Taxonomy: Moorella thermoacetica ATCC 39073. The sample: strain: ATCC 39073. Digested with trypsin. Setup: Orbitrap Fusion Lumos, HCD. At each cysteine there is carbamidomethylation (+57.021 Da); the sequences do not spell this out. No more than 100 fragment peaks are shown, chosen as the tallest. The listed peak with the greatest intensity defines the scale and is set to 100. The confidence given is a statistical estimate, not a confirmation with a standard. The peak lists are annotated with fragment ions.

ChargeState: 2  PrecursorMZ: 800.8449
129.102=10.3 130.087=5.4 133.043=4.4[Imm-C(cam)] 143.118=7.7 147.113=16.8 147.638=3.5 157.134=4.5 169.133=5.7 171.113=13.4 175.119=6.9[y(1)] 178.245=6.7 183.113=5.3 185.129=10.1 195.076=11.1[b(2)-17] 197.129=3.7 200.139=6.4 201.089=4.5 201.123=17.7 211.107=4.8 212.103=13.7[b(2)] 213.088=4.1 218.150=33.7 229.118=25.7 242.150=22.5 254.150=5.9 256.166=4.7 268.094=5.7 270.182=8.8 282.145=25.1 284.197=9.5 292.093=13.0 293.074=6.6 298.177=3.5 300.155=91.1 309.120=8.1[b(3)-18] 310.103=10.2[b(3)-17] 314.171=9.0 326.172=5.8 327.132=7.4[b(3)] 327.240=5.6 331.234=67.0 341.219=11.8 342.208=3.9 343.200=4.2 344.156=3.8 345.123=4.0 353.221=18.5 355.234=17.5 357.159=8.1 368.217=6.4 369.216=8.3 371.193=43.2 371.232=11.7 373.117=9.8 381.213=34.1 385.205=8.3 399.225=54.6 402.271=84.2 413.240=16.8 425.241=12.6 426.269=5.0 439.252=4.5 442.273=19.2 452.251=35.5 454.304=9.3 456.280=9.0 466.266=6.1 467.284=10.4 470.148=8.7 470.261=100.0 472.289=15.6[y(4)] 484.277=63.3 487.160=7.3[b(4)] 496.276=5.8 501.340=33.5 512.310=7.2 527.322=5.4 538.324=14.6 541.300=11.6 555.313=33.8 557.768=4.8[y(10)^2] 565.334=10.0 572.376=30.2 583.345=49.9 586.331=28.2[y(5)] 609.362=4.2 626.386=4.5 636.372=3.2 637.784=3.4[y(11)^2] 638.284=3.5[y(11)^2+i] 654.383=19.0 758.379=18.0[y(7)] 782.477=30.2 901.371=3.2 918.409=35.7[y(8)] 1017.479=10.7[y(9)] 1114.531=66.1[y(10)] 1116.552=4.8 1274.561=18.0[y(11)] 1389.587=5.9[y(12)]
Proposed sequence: NPDCPVCGDNPSIR
Probability correct: 99%
Modified residues: only the fixed ones; Elemental formula: C63H101N21O24S2; Theoretical neutral mass: 1599.6770 Da; Error: -1.1 ppm; Protein: UBA/THIF-type NAD/FAD binding fold protein (Moth_1970, Q2RH21); Position in protein: 241-254; Protein's organism: Moorella thermoacetica